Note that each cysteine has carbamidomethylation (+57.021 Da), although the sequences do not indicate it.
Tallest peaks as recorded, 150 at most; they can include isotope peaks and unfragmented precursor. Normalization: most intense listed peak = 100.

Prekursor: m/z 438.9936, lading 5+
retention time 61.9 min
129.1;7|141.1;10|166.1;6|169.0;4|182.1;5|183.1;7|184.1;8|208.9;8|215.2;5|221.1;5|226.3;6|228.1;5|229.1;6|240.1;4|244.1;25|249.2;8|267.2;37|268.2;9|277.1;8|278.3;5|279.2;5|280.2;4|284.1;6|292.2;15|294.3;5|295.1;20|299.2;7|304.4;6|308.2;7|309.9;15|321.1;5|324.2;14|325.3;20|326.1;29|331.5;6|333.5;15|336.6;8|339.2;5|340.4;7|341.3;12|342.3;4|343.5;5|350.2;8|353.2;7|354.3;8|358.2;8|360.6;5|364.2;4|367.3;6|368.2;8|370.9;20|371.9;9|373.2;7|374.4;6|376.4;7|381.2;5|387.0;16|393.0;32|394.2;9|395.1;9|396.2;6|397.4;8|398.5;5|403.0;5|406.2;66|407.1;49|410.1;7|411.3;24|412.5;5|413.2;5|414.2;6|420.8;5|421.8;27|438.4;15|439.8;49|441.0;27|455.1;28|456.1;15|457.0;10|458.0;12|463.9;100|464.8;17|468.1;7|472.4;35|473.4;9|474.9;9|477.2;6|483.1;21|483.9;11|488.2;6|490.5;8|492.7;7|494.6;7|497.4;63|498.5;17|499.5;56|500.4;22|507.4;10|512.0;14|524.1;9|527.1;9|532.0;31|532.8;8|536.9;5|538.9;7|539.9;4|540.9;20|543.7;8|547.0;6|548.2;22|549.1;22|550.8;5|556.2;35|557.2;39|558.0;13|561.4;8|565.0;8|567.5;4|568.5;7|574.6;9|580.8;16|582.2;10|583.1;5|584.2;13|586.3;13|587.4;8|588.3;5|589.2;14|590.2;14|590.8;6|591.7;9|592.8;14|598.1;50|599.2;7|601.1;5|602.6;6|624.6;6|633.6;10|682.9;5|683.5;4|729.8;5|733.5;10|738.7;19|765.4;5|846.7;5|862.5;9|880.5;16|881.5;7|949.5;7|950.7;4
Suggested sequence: FFEHFGDLSNADAVMNNPK, carrying a potassium ion in place of a proton (+37.956 Da) at an undetermined site (probable, 90%)
Observed mass: 2189.932 Da
Ion assignments: y(2) = 244.1; a(2) = 267.2; b(2) = 295.1; y(3) = 358.2; b(3)-H2O = 406.2; y(8)^2 = 463.9; y(4) = 472.4; y(4) M+1 = 473.4; b(8)^2 = 497.4; y(9)^2 = 499.5; b(9)-H2O^2 = 532.0; b(9)^2 = 540.9; y(10)^2 = 556.2; b(4) = 561.4; b(10)^2 = 598.1; b(6) = 765.4

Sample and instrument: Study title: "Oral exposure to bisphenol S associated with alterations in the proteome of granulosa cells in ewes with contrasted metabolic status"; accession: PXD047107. Origin (species): Ovis aries. Conditions of this sample: strain: Ile-de-France; material: granulosa cells from preovulatory follicles; fraction: gel band 4. Protein digestion was performed with trypsin. What were the spectra measured on? LTQ Orbitrap Velos. The fragment scans are low resolution (about ±0.5 m/z).